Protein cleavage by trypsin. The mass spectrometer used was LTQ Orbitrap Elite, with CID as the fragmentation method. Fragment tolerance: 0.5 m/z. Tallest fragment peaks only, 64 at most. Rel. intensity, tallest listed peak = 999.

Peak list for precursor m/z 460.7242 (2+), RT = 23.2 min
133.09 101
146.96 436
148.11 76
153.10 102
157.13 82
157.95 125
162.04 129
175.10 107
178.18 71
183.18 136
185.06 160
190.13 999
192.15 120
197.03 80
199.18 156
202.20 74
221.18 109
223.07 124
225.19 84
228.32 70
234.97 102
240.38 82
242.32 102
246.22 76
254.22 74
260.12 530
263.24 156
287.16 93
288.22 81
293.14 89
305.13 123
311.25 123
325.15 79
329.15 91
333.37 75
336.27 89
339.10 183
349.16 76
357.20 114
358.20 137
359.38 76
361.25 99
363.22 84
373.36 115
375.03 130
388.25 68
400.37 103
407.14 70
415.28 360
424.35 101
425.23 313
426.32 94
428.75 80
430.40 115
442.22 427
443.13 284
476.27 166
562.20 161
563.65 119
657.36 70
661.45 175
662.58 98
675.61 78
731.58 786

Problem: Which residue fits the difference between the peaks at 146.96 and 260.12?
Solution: Gap: 113.16 | Match: leucine or isoleucine (L/I) | Residue mass: 113.08

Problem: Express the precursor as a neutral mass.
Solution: That works out to 919.434 Da: (m/z − 1.00728) × 2.

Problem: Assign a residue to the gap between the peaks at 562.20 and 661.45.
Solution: The gap comes to 99.25. The residue that fits is valine (V), residue mass 99.07.

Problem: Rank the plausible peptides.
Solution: (+42.01)-M(+15.99)DDAAVLK
P(correct): 95%

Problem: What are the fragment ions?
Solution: 190.13 -> b1 | 731.58 -> y7 | 260.12 -> y2 | 146.96 -> y1 | 661.45 -> b6 | 562.20 -> b5 | 162.04 -> a1 | 305.13 -> b2 | 430.40 -> y4 | 662.58 -> b6+i | 287.16 -> b2-H2O

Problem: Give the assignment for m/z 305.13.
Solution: Identity of m/z 305.13: b2 - the first 2 residues (MD), charge 1+.

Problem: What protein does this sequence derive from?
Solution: Testis-specific serine/threonine-protein kinase 1 (Tssk1b, Q61241), residues 1 to 8.

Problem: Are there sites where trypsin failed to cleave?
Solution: Missed cleavages: none.

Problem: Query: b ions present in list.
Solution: b1, b2, b5 and b6.